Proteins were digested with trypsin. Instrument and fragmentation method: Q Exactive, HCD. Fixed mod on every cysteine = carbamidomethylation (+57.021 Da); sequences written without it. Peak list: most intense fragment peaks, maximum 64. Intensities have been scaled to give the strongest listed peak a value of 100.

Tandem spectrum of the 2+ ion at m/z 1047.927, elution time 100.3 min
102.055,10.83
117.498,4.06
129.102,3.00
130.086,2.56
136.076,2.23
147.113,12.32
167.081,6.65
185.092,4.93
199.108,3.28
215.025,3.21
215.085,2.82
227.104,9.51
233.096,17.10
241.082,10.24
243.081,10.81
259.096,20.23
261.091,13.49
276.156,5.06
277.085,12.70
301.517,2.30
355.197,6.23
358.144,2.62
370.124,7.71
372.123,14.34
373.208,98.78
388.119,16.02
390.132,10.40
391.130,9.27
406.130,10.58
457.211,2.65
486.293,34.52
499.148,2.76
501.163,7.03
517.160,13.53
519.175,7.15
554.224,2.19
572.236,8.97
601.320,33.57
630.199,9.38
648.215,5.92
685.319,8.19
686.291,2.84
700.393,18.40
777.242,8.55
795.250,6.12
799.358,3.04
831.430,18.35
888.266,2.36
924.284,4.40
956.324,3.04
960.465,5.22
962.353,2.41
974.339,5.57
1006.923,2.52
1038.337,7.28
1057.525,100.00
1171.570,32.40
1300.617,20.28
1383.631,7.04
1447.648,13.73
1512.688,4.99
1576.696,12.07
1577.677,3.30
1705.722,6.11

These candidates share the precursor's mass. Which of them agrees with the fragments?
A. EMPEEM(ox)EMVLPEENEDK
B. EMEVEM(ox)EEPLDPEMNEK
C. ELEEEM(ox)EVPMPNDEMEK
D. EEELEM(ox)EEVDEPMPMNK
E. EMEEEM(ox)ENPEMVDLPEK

E, peptide EMEEEM(ox)ENPEMVDLPEK.

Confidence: 99%
Labelled peaks: 102.06 (a1+), 129.10 (y1-H2O+), 130.09 (y1-NH3+), 147.11 (y1+), 199.11 (PE-CO internal), 227.10 (PE internal), 233.10 (a2+), 243.08 (b2-H2O+), 261.09 (b2+), 276.16 (y2+), 277.09 (EM(ox) internal), 355.20 (y3-H2O+), 358.14 (PEM internal), 372.12 (b3-H2O+), 373.21 (y3+), 388.12 (EEM(ox)-H2O internal), 390.13 (b3+), 391.13 (M(ox)EN internal), 406.13 (EEM(ox) internal), 457.21 (PEMV internal), 486.29 (y4+), 501.16 (b4-H2O+), 519.18 (b4+), 572.24 (PEMVD internal), 601.32 (y5+), 630.20 (b5-H2O+), 648.22 (b5+), 685.32 (PEMVDL internal), 700.39 (y6+), 777.24 (b6-H2O+), 795.25 (b6+), 831.43 (y7+), 924.28 (b7+), 960.47 (y8+), 974.34 (b8-CH4SO+), 1038.34 (b8+), 1057.53 (y9+), 1171.57 (y10+), 1300.62 (y11+), 1447.65 (y12+), 1512.69 (y13-CH4SO+), 1576.70 (y13+), 1705.72 (y14+)